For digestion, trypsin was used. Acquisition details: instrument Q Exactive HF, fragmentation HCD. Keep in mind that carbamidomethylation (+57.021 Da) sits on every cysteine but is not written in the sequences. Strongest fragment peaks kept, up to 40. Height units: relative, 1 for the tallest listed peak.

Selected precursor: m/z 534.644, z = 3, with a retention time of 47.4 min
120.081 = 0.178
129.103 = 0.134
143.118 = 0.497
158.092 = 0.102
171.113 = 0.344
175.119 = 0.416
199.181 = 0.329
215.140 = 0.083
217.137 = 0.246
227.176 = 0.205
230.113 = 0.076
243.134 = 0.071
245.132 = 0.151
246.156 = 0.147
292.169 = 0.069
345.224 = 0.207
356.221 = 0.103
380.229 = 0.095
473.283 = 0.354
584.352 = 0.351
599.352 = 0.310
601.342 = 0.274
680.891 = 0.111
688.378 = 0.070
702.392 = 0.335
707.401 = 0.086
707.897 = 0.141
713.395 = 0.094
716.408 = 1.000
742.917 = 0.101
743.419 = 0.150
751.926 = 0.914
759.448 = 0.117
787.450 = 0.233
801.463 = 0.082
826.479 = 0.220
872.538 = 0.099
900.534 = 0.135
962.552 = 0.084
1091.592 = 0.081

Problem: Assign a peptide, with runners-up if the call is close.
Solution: VAALREFLTQQVAR
P(correct): 0.99

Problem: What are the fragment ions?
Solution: 175.119 = y1, 246.156 = y2, 345.224 = y3, 473.283 = y4, 601.342 = y5, 702.392 = y6, 1091.592 = y9, 680.891 = y11²⁺, 716.408 = y12²⁺, 751.926 = y13²⁺, 171.113 = b2, 787.450 = b7, 900.534 = b8, 158.092 = y1-NH3, 707.401 = y12-H2O²⁺, 707.897 = y12-NH3²⁺, 742.917 = y13-H2O²⁺, 743.419 = y13-NH3²⁺, 143.118 = a2, 759.448 = a7, 872.538 = a8, 801.463 = precursor²⁺, 215.140 = int(LT), 230.113 = int(TQ), 120.081 = imm. F

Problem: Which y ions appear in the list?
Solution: y1, y2, y3, y4, y5, y6, y9, y11, y12 and y13.

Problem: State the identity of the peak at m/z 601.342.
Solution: The peak at m/z 601.342 belongs to y5, i.e. the last 5 residues (QQVAR), charge 1+.

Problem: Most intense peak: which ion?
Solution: The peak at m/z 716.408 comes from y12²⁺, that is, the last 12 residues (ALREFLTQQVAR), charge 2+.

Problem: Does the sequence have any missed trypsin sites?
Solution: n = 1; after R5.